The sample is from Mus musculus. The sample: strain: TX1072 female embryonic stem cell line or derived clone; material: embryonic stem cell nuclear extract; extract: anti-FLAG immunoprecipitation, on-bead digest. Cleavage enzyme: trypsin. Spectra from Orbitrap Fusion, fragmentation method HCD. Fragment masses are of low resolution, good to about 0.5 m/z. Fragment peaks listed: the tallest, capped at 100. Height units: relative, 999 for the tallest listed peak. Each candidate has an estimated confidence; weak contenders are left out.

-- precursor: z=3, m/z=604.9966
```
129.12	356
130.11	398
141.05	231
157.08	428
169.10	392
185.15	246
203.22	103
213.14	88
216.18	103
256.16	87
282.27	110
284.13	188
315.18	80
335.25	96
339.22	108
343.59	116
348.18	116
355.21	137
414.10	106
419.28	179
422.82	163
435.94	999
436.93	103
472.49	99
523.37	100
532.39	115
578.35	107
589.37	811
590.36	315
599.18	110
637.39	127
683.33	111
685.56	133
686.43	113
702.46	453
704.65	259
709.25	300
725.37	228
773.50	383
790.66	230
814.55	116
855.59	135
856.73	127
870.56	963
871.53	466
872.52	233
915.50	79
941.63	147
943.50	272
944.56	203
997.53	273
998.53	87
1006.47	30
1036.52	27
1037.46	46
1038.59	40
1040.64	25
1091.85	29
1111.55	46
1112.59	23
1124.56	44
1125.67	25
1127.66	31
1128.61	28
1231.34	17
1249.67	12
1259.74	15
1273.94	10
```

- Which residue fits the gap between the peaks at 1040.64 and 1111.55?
  The residue mass of alanine (A) is 71.04, which matches the gap of 70.91.

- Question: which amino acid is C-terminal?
  The residue is lysine (K).

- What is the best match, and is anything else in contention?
  AFKGNAPWAPALGLANSK
Confidence in the match: 0.99
Other candidates: -

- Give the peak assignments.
  y(3) 348.18
y(4) 419.28
y(5) 532.39
y(7) 702.46
y(8) 773.50
y(9) 870.56
y(9)²⁺ 435.94
y(10) 941.63
y(11) 1127.66
b(9) 943.50
b(9)²⁺ 472.49
b(10) 1040.64
b(11) 1111.55
b(16)²⁺ 790.66
y(1)-H2O 129.12
y(1)-NH3 130.11
y(2)-H2O 216.18
a(9) 915.50
y(6) or b(6) 589.37
prec-H2O³⁺ 599.18
b(9) 13C 944.56
b(11) 13C 1112.59

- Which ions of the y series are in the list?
  y3, y4, y5, y7, y8, y9, y10 and y11.

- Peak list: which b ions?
  b9, b10, b11 and b16.

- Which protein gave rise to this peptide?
  Inactive tyrosine-protein kinase PRAG1 (Prag1, Q571I4), residues 863 to 880.